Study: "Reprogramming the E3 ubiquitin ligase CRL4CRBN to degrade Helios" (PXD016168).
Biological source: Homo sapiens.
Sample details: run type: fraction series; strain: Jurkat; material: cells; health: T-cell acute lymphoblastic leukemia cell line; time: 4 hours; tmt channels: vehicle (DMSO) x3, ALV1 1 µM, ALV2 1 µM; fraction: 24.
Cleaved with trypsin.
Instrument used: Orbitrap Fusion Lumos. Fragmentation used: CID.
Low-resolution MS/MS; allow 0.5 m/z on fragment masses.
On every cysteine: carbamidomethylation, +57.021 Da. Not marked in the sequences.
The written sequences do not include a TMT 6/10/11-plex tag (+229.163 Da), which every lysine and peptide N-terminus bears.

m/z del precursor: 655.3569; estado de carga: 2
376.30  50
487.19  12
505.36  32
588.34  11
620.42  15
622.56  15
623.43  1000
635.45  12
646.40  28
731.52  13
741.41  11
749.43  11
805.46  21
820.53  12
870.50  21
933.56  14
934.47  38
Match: M(+15.99)LAEEDK (confidence 85%) / M(+15.99)LAEDEK (confidence 5%)
These differ by one swap of neighbours.
Error: -0.6 ppm
Taxon: Homo sapiens
Annotated peaks (best match): 376.30 y1, 620.42 y3, 934.47 b6, 646.40 prec-18^2